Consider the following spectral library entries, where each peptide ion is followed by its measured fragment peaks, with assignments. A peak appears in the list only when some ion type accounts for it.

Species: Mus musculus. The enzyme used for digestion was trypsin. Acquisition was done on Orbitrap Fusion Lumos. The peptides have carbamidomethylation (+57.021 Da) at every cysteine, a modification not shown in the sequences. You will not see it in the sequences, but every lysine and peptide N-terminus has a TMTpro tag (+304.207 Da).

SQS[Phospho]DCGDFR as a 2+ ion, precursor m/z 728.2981
112.0867,2 (immonium R-NH3)
120.0806,6 (immonium F)
158.0922,4 (y1-NH3)
175.1187,13 (y1)
305.1605,7 (y2-NH3)
305.2141,5 (tag ion)
322.1871,100 (y2)
333.0858,3 (internal DCG)
364.2514,2 (a1)
392.2460,7 (b1)
420.1876,2 (y3-NH3)
494.2354,2 (y4)
520.3044,3 (b2)
589.3260,4 (b3-H3PO4)
636.2552,1 (y5-H2O)
637.2395,2 (y5-NH3)
654.2656,34 (y5)
679.3092,57 (p-H3PO4 2+)
704.3524,13 (b4-H3PO4)
769.2922,4 (y6)
838.3137,2 (y7-H3PO4)
864.3847,2 (b5-H3PO4)
966.3718,2 (y8-H3PO4)
1036.4302,22 (b7-H3PO4)
1134.4071,2 (b7)
Confidence: high

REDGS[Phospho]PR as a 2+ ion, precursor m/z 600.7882
112.0865,5 (immonium R-NH3)
158.0919,3 (y1-NH3)
175.1185,24 (y1)
255.1447,3 (y2-NH3)
272.1711,47 (y2)
398.2143,17 (y4-H3PO4)
416.2192,4 (b5-H3PO4 2+)
461.3156,3 (b1)
551.8015,100 (p-H3PO4 2+)
688.3563,3 (b3-NH3)
705.3856,19 (b3)
831.4285,28 (b5-H3PO4)
928.4826,7 (b6-H3PO4)
Confidence: high

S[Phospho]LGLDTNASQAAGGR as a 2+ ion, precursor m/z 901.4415
158.0921,7 (y1-NH3)
175.1187,18 (y1)
287.1346,7 (internal TNA)
289.1618,9 (y3)
305.2142,24 (tag ion)
343.1723,6 (y4-NH3)
360.1982,9 (y4)
431.2359,9 (y5)
487.3195,16 (b2-H3PO4)
544.3416,11 (b3-H3PO4)
559.2947,6 (y6)
646.3262,14 (y7)
657.4258,7 (b4-H3PO4)
717.3625,8 (y8)
772.4521,18 (b5-H3PO4)
814.3814,8 (y9-NH3)
831.4066,13 (y9)
914.4423,7 (y10-H2O)
932.4532,100 (y10)
987.5416,5 (b7-H3PO4)
1047.4801,23 (y11)
1058.5801,5 (b8-H3PO4)
1160.5651,10 (y12)
1217.5850,30 (y13)
1330.6708,23 (y14)
Confidence: high